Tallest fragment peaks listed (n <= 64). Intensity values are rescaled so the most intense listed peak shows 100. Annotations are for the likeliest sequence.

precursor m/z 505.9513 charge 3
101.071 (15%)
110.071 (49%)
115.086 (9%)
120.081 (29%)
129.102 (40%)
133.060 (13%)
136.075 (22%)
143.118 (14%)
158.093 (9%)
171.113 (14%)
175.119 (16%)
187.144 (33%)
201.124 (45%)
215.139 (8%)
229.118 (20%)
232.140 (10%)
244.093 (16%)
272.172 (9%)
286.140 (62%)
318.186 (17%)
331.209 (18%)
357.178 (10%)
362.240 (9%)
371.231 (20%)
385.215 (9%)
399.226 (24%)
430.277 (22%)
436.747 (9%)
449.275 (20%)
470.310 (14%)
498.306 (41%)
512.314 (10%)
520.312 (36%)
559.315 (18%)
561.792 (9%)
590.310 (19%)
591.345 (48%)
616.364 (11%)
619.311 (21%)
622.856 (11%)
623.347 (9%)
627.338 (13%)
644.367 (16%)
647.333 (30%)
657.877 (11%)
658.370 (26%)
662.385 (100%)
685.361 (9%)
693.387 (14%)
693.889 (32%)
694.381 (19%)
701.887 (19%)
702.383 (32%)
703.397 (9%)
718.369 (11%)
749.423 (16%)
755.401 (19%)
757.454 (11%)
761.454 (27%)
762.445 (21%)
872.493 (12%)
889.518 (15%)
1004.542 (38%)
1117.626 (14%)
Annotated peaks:
101.07: immonium Q
129.10: y1-H2O
143.12: a2
171.11: b2
201.12: internal DI-CO
229.12: internal DI
244.09: internal DQ
286.14: b3
357.18: internal LDQ
362.24: y3
371.23: a4
399.23: b4
436.75: y9-NH3²⁺
449.28: y4
512.31: b5
520.31: y5
559.32: y11²⁺
591.35: y6
627.34: b6
644.37: y7-H2O
662.39: y7
685.36: b14²⁺
701.89: y14²⁺
755.40: b7
761.45: y8
872.49: y9-NH3
889.52: y9
1004.54: y10
1117.63: y11
Assignment: LGDILDQVAAASSKK [99%]
Mods: none; Error: +1.1 ppm; Share of listed intensity explained: 53%; From protein: Eukaryotic translation initiation factor 3 subunit E (TGME49_273520, A0A125YQR2); Position in protein: 259-273; Measured neutral mass: 1514.832 Da; Order taken from the database: S13-K14
Further peaks fit a co-eluting peptide: TIEVLGANAGC[Carbamidomethyl]VVGR/3 at m/z 505.94, with y1 175.12, b2 215.14, y2 232.14, y3 331.21, y4 430.28, y5 590.31, y6 647.33, y7 718.37

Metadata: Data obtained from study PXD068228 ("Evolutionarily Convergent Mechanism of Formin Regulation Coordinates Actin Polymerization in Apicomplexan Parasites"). The sample was taken from Toxoplasma gondii ME49. Recorded for this sample: strain: ME49; extract: in-gel tryptic digest. Proteins were cut into peptides with trypsin. The mass spectrometer was Orbitrap Eclipse.